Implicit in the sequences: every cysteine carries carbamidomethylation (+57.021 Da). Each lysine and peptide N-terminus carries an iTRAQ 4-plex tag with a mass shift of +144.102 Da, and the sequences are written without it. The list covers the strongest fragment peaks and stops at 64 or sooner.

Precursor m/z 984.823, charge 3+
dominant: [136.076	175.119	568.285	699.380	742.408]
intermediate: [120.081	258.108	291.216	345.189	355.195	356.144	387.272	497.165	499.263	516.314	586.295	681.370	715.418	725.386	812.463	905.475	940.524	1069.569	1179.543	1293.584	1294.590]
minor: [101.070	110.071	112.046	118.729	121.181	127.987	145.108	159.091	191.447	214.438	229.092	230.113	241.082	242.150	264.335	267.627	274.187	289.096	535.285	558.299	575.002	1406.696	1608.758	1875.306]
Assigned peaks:
  101.070 immonium Q
  136.076 immonium Y
  145.108 whole tag
  175.119 y1+
  229.092 internal NN
  230.113 internal QE-CO
  242.150 internal LQ
  258.108 internal QE
  274.187 y2+
  345.189 b2+
  355.195 internal PGSL
  356.144 internal PEE
  387.272 y3+
  499.263 b4+
  516.314 y4+
  558.299 a5+
  568.285 b5-H2O+
  586.295 b5+
  681.370 b6-H2O+
  699.380 b6+
  725.386 y6-NH3+
  742.408 y6+
  812.463 b7+
  905.475 y7+
  940.524 b8+
  1069.569 b9+
  1179.543 y9+
  1293.584 y10+
  1294.590 y10+ isotope
Sequence: AEPGSLLQEYINSINNCYPEEIVR (prob. 99%)
Molecular formula: C126[13C]3H202N33[15N]O43S
Calculated mass: 2951.4457 Da
Intensity explained: 77%
Cleavages seen: 15 of 23
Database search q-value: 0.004
From protein: Sperm-associated antigen 6 (Spag6, Q9JLI7)
Residues: 464-487
Observed mass: 2951.447 Da
Order not fixed by the main ion series: A1-E2, P3-G4, Y10-I14, N16-C17, P19-E20

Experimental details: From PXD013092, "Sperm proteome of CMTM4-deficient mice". The specimen is from Mus musculus. Recorded for this sample: material: sperm; itraq mix: Cmtm4 knockout and wild type. Protease: trypsin. Spectra were acquired on Q Exactive.